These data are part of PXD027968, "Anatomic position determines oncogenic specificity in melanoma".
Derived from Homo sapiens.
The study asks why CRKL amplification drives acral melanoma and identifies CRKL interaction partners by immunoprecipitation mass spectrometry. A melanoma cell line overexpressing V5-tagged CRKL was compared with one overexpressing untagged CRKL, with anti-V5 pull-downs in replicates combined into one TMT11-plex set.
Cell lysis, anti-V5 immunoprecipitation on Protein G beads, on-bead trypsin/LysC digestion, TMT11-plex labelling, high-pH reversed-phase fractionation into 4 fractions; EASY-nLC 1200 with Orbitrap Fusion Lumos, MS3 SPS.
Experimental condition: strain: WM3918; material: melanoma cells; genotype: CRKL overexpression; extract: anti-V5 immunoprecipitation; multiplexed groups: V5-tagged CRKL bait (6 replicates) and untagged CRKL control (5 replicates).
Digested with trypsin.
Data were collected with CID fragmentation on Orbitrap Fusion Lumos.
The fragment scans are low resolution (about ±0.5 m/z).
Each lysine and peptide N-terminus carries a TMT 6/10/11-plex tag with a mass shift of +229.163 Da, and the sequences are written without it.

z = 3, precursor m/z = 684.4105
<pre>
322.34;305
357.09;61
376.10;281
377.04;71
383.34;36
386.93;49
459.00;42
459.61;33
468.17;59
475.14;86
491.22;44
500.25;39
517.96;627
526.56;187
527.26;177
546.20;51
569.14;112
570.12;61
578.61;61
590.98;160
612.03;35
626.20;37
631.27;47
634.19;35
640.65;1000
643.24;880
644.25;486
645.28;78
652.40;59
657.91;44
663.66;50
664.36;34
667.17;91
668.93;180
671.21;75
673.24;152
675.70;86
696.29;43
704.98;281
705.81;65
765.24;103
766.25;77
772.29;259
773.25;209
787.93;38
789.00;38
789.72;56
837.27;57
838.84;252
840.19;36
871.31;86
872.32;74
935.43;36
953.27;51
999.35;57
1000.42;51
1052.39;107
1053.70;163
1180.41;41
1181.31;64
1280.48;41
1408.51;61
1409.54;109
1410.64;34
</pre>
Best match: PLEPVSTVQVEPAVK, probability 99%
Modified residues: only the fixed ones; Formula: C88[13C]8H161N19[15N]2O27; Calculated monoisotopic mass: 2050.2080 Da; Share of listed intensity explained: 69%; Cleavages seen: 10 of 14; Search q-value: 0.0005; Protein: Protein PRRC2C (PRRC2C, Q9Y520); Protein positions: 1106-1120; Observed mass: 2050.210 Da; Residues the ladder does not order: P1-E3, P4-V5, S6-T7
Annotated peaks:
ion	m/z
b10++	640.65
y4	643.24
b8-H2O++	517.96
y4 iso1	644.25
y4++	322.34
b11++	704.98
y1	376.10
y5	772.29
b14++	838.84
b8++	526.56
b9++	590.98
b3	569.14
b8	1052.39
b5	765.24
y2	475.14
y6	871.31
y1 iso1	377.04
b11	1408.51
b7-H2O++	468.17
y7	999.35
b7	953.27
y3	546.20
b10-H2O++	631.27
b9	1180.41
y7++	500.25
y4-NH3	626.20
b7-H2O	935.43